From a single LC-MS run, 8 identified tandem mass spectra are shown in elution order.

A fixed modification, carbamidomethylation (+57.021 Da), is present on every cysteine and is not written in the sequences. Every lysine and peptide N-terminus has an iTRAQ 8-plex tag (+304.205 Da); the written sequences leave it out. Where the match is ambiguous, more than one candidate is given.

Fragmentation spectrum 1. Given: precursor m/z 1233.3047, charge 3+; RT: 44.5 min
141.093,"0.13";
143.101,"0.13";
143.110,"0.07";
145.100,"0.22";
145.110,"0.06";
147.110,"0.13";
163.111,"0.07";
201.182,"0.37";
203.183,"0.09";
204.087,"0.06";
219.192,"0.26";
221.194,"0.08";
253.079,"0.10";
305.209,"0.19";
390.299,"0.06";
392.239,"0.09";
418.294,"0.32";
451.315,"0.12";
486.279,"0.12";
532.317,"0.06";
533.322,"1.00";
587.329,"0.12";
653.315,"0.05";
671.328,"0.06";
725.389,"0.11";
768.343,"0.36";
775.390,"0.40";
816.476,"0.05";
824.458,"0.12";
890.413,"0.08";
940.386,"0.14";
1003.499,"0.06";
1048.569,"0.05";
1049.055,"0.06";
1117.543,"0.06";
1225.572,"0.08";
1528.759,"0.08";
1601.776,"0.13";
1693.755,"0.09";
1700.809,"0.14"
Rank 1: IDPSVTMMQVEEKPDVTYSDVGGCK
Probability: 90%
Elemental formula: C138[13C]21H261N38[15N]3O52S3
Calculated mass: 3696.8817 Da
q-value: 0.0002
Source protein: 26S proteasome regulatory subunit 7 (C7M84_002649, A0A3R7MC01)
Labelled peaks:
141.093,"0.13" "none";
143.101,"0.13" "none";
143.110,"0.07" "none";
145.100,"0.22" "none";
145.110,"0.06" "none";
147.110,"0.13" "none";
163.111,"0.07" "none";
201.182,"0.37" "none";
203.183,"0.09" "none";
204.087,"0.06" "none";
219.192,"0.26" "none";
221.194,"0.08" "none";
253.079,"0.10" "none";
305.209,"0.19" "whole tag";
390.299,"0.06" "a1";
392.239,"0.09" "none";
418.294,"0.32" "b1";
451.315,"0.12" "y1";
486.279,"0.12" "none";
532.317,"0.06" "none";
533.322,"1.00" "b2";
587.329,"0.12" "none";
653.315,"0.05" "none";
671.328,"0.06" "none";
725.389,"0.11" "y4";
768.343,"0.36" "none";
775.390,"0.40" "none";
816.476,"0.05" "b5";
824.458,"0.12" "y5";
890.413,"0.08" "none";
940.386,"0.14" "none";
1003.499,"0.06" "none";
1048.569,"0.05" "b7";
1049.055,"0.06" "b13²⁺";
1117.543,"0.06" "none";
1225.572,"0.08" "none";
1528.759,"0.08" "none";
1601.776,"0.13" "y12";
1693.755,"0.09" "none";
1700.809,"0.14" "none"

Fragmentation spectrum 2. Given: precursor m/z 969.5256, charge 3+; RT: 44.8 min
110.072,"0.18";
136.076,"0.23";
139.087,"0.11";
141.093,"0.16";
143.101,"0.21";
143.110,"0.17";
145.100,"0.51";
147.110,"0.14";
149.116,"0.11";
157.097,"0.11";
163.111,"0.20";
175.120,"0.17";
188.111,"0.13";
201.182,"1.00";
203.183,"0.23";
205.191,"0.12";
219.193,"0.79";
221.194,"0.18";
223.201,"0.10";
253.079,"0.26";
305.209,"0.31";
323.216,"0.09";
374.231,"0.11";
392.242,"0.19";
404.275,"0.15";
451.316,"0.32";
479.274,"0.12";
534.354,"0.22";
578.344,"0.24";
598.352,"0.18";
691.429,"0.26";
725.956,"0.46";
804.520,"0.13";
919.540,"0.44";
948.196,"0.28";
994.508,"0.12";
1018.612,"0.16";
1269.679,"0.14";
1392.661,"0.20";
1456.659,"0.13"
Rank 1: SSVLLDVKPWDDETDM[+15.9949]K
Probability: 99%
Elemental formula: C107[13C]21H208N29[15N]3O41S
Calculated mass: 2905.5511 Da
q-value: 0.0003
Source protein: Elongation factor 1-delta protein (C7M84_015318, A0A3R7LWV0)
Labelled peaks:
110.072,"0.18" "none";
136.076,"0.23" "none";
139.087,"0.11" "none";
141.093,"0.16" "none";
143.101,"0.21" "none";
143.110,"0.17" "none";
145.100,"0.51" "none";
147.110,"0.14" "none";
149.116,"0.11" "none";
157.097,"0.11" "none";
163.111,"0.20" "none";
175.120,"0.17" "none";
188.111,"0.13" "none";
201.182,"1.00" "none";
203.183,"0.23" "none";
205.191,"0.12" "none";
219.193,"0.79" "none";
221.194,"0.18" "none";
223.201,"0.10" "none";
253.079,"0.26" "none";
305.209,"0.31" "whole tag";
323.216,"0.09" "none";
374.231,"0.11" "none";
392.242,"0.19" "b1";
404.275,"0.15" "none";
451.316,"0.32" "y1";
479.274,"0.12" "b2";
534.354,"0.22" "y2-CH4SO";
578.344,"0.24" "b3";
598.352,"0.18" "y2";
691.429,"0.26" "b4";
725.956,"0.46" "b8²⁺";
804.520,"0.13" "b5";
919.540,"0.44" "b6";
948.196,"0.28" "precursor-CH4SO³⁺";
994.508,"0.12" "y11²⁺";
1018.612,"0.16" "b7";
1269.679,"0.14" "none";
1392.661,"0.20" "y9-CH4SO";
1456.659,"0.13" "y9"

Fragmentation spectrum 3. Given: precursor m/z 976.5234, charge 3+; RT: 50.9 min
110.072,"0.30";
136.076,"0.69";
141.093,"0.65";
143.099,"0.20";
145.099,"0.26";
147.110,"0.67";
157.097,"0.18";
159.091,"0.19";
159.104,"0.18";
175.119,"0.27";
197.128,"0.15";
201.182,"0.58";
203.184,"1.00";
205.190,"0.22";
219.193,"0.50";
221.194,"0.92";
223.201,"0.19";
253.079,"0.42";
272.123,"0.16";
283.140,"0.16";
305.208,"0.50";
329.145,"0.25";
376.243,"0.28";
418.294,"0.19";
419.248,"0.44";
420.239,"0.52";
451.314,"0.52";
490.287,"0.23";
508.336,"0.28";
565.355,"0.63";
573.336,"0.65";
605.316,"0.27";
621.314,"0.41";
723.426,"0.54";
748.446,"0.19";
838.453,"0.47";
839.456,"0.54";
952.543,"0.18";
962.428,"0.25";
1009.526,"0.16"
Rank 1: DSNPDEIEIDFETLKPSTLR
Probability: 90%
Elemental formula: C114[13C]14H207N31[15N]2O44
Calculated mass: 2926.5385 Da
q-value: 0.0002
Source protein: Female sterile homeotic protein (C7M84_004501, A0A423TKB1)
Labelled peaks:
110.072,"0.30" "none";
136.076,"0.69" "none";
141.093,"0.65" "none";
143.099,"0.20" "none";
145.099,"0.26" "none";
147.110,"0.67" "none";
157.097,"0.18" "none";
159.091,"0.19" "none";
159.104,"0.18" "none";
175.119,"0.27" "y1";
197.128,"0.15" "none";
201.182,"0.58" "none";
203.184,"1.00" "none";
205.190,"0.22" "none";
219.193,"0.50" "none";
221.194,"0.92" "none";
223.201,"0.19" "none";
253.079,"0.42" "none";
272.123,"0.16" "none";
283.140,"0.16" "none";
305.208,"0.50" "none";
329.145,"0.25" "none";
376.243,"0.28" "none";
418.294,"0.19" "none";
419.248,"0.44" "none";
420.239,"0.52" "b1";
451.314,"0.52" "none";
490.287,"0.23" "none";
508.336,"0.28" "none";
565.355,"0.63" "none";
573.336,"0.65" "y5";
605.316,"0.27" "none";
621.314,"0.41" "b3";
723.426,"0.54" "none";
748.446,"0.19" "y10²⁺";
838.453,"0.47" "none";
839.456,"0.54" "none";
952.543,"0.18" "none";
962.428,"0.25" "b6";
1009.526,"0.16" "none"

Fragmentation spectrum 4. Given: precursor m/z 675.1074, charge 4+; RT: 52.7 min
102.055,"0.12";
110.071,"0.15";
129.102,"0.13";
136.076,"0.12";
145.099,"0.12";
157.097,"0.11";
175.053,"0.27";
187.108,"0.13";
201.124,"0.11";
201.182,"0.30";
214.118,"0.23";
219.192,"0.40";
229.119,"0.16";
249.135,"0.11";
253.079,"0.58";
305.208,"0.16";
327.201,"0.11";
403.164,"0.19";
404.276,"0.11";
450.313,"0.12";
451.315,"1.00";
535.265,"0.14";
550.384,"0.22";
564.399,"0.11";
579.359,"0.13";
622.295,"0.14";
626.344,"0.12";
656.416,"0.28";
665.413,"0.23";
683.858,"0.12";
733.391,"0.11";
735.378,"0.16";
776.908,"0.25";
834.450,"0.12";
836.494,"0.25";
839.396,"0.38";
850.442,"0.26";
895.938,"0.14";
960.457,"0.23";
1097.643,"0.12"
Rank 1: DDSIVCNIGHFDIEIDVK
Probability: 99%
Elemental formula: C104[13C]14H189N29[15N]2O38S
Calculated mass: 2696.3941 Da
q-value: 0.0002
Labelled peaks:
102.055,"0.12" "immonium E";
110.071,"0.15" "immonium H";
129.102,"0.13" "none";
136.076,"0.12" "none";
145.099,"0.12" "none";
157.097,"0.11" "none";
175.053,"0.27" "none";
187.108,"0.13" "none";
201.124,"0.11" "none";
201.182,"0.30" "none";
214.118,"0.23" "none";
219.192,"0.40" "none";
229.119,"0.16" "none";
249.135,"0.11" "none";
253.079,"0.58" "none";
305.208,"0.16" "none";
327.201,"0.11" "none";
403.164,"0.19" "none";
404.276,"0.11" "none";
450.313,"0.12" "none";
451.315,"1.00" "y1";
535.265,"0.14" "b2";
550.384,"0.22" "y2";
564.399,"0.11" "none";
579.359,"0.13" "none";
622.295,"0.14" "b3";
626.344,"0.12" "none";
656.416,"0.28" "none";
665.413,"0.23" "y3";
683.858,"0.12" "none";
733.391,"0.11" "none";
735.378,"0.16" "b4";
776.908,"0.25" "none";
834.450,"0.12" "b5";
836.494,"0.25" "none";
839.396,"0.38" "b12²⁺";
850.442,"0.26" "none";
895.938,"0.14" "b13²⁺";
960.457,"0.23" "b14²⁺";
1097.643,"0.12" "none"

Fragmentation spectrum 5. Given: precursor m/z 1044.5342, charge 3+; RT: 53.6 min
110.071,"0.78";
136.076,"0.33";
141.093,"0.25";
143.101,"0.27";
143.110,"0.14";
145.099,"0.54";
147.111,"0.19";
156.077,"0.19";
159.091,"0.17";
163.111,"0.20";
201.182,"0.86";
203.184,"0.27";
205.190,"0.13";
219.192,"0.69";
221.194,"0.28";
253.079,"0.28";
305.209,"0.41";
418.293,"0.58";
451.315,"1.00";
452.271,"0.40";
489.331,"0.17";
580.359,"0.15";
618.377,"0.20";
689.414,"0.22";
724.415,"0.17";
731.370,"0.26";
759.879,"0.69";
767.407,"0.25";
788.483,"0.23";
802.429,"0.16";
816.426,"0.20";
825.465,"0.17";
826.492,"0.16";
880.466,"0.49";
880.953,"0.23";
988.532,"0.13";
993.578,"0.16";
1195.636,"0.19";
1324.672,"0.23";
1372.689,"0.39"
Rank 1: FWEIISDEHGIQPTGEYTGTDK
Probability: 99%
Elemental formula: C127[13C]14H211N33[15N]2O45
Calculated mass: 3130.5709 Da
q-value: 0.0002
Labelled peaks:
110.071,"0.78" "immonium H";
136.076,"0.33" "immonium Y";
141.093,"0.25" "none";
143.101,"0.27" "none";
143.110,"0.14" "none";
145.099,"0.54" "none";
147.111,"0.19" "none";
156.077,"0.19" "none";
159.091,"0.17" "immonium W";
163.111,"0.20" "none";
201.182,"0.86" "none";
203.184,"0.27" "none";
205.190,"0.13" "none";
219.192,"0.69" "none";
221.194,"0.28" "none";
253.079,"0.28" "none";
305.209,"0.41" "none";
418.293,"0.58" "none";
451.315,"1.00" "y1";
452.271,"0.40" "none";
489.331,"0.17" "none";
580.359,"0.15" "none";
618.377,"0.20" "none";
689.414,"0.22" "none";
724.415,"0.17" "y4";
731.370,"0.26" "b9²⁺";
759.879,"0.69" "b10²⁺";
767.407,"0.25" "b3";
788.483,"0.23" "none";
802.429,"0.16" "none";
816.426,"0.20" "b11²⁺";
825.465,"0.17" "y5";
826.492,"0.16" "none";
880.466,"0.49" "b12²⁺";
880.953,"0.23" "none";
988.532,"0.13" "y6";
993.578,"0.16" "b5";
1195.636,"0.19" "b7";
1324.672,"0.23" "b8";
1372.689,"0.39" "y10"

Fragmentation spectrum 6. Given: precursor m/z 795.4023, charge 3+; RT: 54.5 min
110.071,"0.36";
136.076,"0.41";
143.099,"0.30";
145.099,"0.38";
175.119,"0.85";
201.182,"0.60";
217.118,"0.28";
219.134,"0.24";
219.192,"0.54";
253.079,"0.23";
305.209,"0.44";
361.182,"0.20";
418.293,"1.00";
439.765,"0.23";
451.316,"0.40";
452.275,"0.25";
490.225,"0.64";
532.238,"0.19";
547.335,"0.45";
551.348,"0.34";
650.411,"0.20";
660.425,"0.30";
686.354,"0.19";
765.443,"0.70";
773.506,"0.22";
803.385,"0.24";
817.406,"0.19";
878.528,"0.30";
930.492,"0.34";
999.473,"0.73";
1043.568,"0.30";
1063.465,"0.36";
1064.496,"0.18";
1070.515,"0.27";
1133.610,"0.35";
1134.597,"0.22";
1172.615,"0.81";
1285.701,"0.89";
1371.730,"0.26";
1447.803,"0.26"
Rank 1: FVVDLADSVAPTDIEEGM[+15.9949]R
Probability: 90%
Elemental formula: C96[13C]7H166N25[15N]O36S
Calculated mass: 2383.1884 Da
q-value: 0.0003
Source protein: 26S proteasome regulatory subunit 7 (C7M84_002649, A0A3R7MC01)
Labelled peaks:
110.071,"0.36" "none";
136.076,"0.41" "none";
143.099,"0.30" "none";
145.099,"0.38" "none";
175.119,"0.85" "y1";
201.182,"0.60" "none";
217.118,"0.28" "none";
219.134,"0.24" "none";
219.192,"0.54" "none";
253.079,"0.23" "none";
305.209,"0.44" "whole tag";
361.182,"0.20" "none";
418.293,"1.00" "none";
439.765,"0.23" "none";
451.316,"0.40" "none";
452.275,"0.25" "b1";
490.225,"0.64" "none";
532.238,"0.19" "y9²⁺";
547.335,"0.45" "none";
551.348,"0.34" "b2";
650.411,"0.20" "b3";
660.425,"0.30" "none";
686.354,"0.19" "none";
765.443,"0.70" "b4";
773.506,"0.22" "none";
803.385,"0.24" "none";
817.406,"0.19" "none";
878.528,"0.30" "b5";
930.492,"0.34" "none";
999.473,"0.73" "y9-CH4SO";
1043.568,"0.30" "none";
1063.465,"0.36" "y9";
1064.496,"0.18" "none";
1070.515,"0.27" "none";
1133.610,"0.35" "b8-H2O";
1134.597,"0.22" "none";
1172.615,"0.81" "none";
1285.701,"0.89" "none";
1371.730,"0.26" "none";
1447.803,"0.26" "none"
Apparently also in the isolation window: IEILVLDEADR/2 at m/z 795.46, with y3 361.182, y4 490.225, b2 547.335, b3 660.425, b4 773.506, y7 817.406, y8 930.492, y9 1043.568, y10 1172.615

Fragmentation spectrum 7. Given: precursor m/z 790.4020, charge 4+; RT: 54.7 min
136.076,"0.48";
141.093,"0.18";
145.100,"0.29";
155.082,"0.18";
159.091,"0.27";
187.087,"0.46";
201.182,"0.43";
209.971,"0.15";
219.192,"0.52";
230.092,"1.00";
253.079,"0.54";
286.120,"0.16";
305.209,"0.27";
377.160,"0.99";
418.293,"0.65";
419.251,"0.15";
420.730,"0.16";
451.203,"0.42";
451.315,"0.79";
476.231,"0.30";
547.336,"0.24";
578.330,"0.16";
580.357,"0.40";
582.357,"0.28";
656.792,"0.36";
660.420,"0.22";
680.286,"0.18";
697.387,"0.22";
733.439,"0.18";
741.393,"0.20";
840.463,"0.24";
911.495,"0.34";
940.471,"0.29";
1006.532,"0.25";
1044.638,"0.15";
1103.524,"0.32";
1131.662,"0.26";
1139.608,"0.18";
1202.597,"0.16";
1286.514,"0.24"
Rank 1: LCYVALDFESEM[+15.9949]NVAAASSSLEK
Probability: 90%
Elemental formula: C123[13C]14H220N32[15N]2O46S2
Calculated mass: 3157.5773 Da
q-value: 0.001
Labelled peaks:
136.076,"0.48" "immonium Y";
141.093,"0.18" "none";
145.100,"0.29" "none";
155.082,"0.18" "none";
159.091,"0.27" "none";
187.087,"0.46" "none";
201.182,"0.43" "none";
209.971,"0.15" "none";
219.192,"0.52" "none";
230.092,"1.00" "none";
253.079,"0.54" "none";
286.120,"0.16" "none";
305.209,"0.27" "none";
377.160,"0.99" "none";
418.293,"0.65" "b1";
419.251,"0.15" "none";
420.730,"0.16" "none";
451.203,"0.42" "none";
451.315,"0.79" "y1";
476.231,"0.30" "none";
547.336,"0.24" "none";
578.330,"0.16" "b2";
580.357,"0.40" "y2";
582.357,"0.28" "none";
656.792,"0.36" "none";
660.420,"0.22" "none";
680.286,"0.18" "none";
697.387,"0.22" "none";
733.439,"0.18" "none";
741.393,"0.20" "b3";
840.463,"0.24" "b4";
911.495,"0.34" "b5";
940.471,"0.29" "none";
1006.532,"0.25" "none";
1044.638,"0.15" "none";
1103.524,"0.32" "none";
1131.662,"0.26" "none";
1139.608,"0.18" "b7";
1202.597,"0.16" "none";
1286.514,"0.24" "none"

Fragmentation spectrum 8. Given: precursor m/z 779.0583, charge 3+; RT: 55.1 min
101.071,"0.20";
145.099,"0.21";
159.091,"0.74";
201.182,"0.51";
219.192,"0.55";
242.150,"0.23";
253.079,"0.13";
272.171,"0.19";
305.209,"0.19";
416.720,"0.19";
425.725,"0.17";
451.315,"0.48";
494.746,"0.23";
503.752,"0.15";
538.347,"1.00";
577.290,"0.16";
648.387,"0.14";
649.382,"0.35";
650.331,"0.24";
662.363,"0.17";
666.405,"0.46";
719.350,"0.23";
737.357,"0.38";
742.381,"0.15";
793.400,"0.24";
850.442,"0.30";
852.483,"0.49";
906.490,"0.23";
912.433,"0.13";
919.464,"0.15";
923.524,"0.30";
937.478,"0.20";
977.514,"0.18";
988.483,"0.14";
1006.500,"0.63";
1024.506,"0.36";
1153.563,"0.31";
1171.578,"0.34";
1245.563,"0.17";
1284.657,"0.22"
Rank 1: YDNAGSFGELALMYNLPR
Probability: 90%
Elemental formula: C98[13C]7H159N26[15N]O31S
Calculated mass: 2334.1621 Da
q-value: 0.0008
Source protein: cAMP-dependent protein kinase type II regulatory subunit (C7M84_015399, A0A3R7Q288)
Labelled peaks:
101.071,"0.20" "none";
145.099,"0.21" "none";
159.091,"0.74" "none";
201.182,"0.51" "none";
219.192,"0.55" "none";
242.150,"0.23" "none";
253.079,"0.13" "none";
272.171,"0.19" "y2";
305.209,"0.19" "whole tag";
416.720,"0.19" "none";
425.725,"0.17" "none";
451.315,"0.48" "none";
494.746,"0.23" "none";
503.752,"0.15" "none";
538.347,"1.00" "none";
577.290,"0.16" "none";
648.387,"0.14" "none";
649.382,"0.35" "none";
650.331,"0.24" "none";
662.363,"0.17" "y5";
666.405,"0.46" "none";
719.350,"0.23" "none";
737.357,"0.38" "none";
742.381,"0.15" "none";
793.400,"0.24" "y6";
850.442,"0.30" "none";
852.483,"0.49" "none";
906.490,"0.23" "y7";
912.433,"0.13" "b6";
919.464,"0.15" "none";
923.524,"0.30" "none";
937.478,"0.20" "none";
977.514,"0.18" "y8";
988.483,"0.14" "none";
1006.500,"0.63" "none";
1024.506,"0.36" "none";
1153.563,"0.31" "none";
1171.578,"0.34" "none";
1245.563,"0.17" "b9";
1284.657,"0.22" "none"

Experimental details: The origin of the sample is Penaeus vannamei. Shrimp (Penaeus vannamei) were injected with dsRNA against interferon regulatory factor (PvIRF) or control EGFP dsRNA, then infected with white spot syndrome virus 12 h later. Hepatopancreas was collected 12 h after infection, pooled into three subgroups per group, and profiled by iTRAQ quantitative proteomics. The sample: material: hepatopancreas; treatment: white spot syndrome virus infection; time: 12 h post infection. Protease for the digest: trypsin. The instrument was Q Exactive HF.